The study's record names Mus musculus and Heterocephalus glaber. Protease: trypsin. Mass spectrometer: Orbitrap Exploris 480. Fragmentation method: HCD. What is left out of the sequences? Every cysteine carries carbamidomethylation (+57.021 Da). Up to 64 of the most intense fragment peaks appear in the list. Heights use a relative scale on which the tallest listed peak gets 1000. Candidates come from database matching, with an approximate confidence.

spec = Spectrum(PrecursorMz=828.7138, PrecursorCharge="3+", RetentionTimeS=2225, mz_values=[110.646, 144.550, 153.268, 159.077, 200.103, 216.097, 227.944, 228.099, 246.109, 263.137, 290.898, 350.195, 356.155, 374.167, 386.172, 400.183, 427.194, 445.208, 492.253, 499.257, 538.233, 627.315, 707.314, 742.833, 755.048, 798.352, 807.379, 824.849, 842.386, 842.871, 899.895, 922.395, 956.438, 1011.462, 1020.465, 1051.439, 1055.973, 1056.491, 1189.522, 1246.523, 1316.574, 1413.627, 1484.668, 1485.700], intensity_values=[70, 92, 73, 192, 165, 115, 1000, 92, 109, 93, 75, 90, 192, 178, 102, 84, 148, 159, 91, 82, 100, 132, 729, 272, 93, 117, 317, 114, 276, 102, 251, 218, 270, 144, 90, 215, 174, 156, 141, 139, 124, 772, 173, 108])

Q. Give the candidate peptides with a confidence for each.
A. TGSQAQLDAQAPAGHEDWEMVSR
Est. probability: 99%

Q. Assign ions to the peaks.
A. 492.253 is y4; 807.379 is y6; 922.395 is y7; 1051.439 is y8; 1316.574 is y11; 1413.627 is y12; 707.314 is y12(2+); 1484.668 is y13; 742.833 is y13(2+); 842.386 is y15(2+); 899.895 is y16(2+); 956.438 is y17(2+); 1020.465 is y18(2+); 1055.973 is y19(2+); 159.077 is b2; 246.109 is b3; 374.167 is b4; 445.208 is b5; 798.352 is y14-NH3(2+); 1011.462 is y18-H2O(2+); 228.099 is b3-H2O; 356.155 is b4-H2O; 427.194 is b5-H2O; 200.103 is int. QA; 216.097 is int. SQ